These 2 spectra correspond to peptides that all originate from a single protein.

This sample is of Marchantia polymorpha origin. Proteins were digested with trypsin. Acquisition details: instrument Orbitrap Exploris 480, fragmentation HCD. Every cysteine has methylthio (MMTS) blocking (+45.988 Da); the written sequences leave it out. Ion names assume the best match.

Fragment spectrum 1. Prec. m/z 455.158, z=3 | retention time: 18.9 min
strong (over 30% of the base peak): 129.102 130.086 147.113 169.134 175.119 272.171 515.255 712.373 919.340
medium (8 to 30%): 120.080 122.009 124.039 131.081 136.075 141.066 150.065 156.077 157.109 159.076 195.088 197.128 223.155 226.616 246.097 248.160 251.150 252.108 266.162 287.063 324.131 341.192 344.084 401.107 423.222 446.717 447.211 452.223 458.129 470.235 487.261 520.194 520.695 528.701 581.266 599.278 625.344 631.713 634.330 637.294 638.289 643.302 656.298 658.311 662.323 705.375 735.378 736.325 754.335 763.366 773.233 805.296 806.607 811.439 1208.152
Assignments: 147.113 (y1), 341.192 (y3), 470.235 (y4), 599.278 (y5), 656.298 (y6), 805.296 (y7), 919.340 (y8), 528.701 (y9++), 631.713 (y11++), 159.076 (b2), 129.102 (y1-H2O), 130.086 (y1-NH3), 266.162 (y2-H2O), 452.223 (y4-H2O), 226.616 (y4-H2O++), 581.266 (y5-H2O), 638.289 (y6-H2O), 520.194 (y9-NH3++), 141.066 (b2-H2O), 131.081 (a2), 324.131 (EGH internal), 344.084 (GCH internal), 401.107 (CHN internal), 458.129 (GCHN internal), 520.695 (y9-NH3++ M+1)
Potential peptides:
- TGCHNCGEEGHK, probability 99%

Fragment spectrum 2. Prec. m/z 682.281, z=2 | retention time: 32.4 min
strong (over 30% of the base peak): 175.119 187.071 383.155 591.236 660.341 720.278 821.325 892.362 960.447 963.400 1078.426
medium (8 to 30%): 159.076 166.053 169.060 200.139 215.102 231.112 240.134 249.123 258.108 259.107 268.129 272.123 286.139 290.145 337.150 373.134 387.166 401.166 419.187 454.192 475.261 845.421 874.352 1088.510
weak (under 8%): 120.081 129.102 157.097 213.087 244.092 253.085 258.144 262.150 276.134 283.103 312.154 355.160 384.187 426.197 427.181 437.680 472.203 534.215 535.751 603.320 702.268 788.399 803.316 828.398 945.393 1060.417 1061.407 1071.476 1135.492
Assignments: 175.119 (y1), 290.145 (y2), 419.187 (y3), 534.215 (y4), 591.236 (y5), 720.278 (y6), 821.325 (y7), 892.362 (y8), 963.400 (y9), 1078.426 (y10), 187.071 (b2), 286.139 (b3), 401.166 (b4), 472.203 (b5), 702.268 (y6-H2O), 803.316 (y7-H2O), 874.352 (y8-H2O), 437.680 (y8-H2O++), 1060.417 (y10-H2O), 1061.407 (y10-NH3), 169.060 (b2-H2O), 268.129 (b3-H2O), 383.155 (b4-H2O), 454.192 (b5-H2O), 159.076 (a2), 258.144 (a3), 129.102 (GV-CO internal), 157.097 (GV internal), 215.102 (VD internal), 258.108 (DAA internal), 272.123 (GVD internal)
Potential peptides:
- EGVDAATEGDEDR, probability 99%

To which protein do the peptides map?
Uncharacterized protein (AXG93_4831s1400, A0A176W8N4).

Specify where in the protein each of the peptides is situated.
EGVDAATEGDEDR (122-134), TGCHNCGEEGHK (441-452).

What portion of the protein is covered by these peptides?
25 of 477 residues; coverage 5%.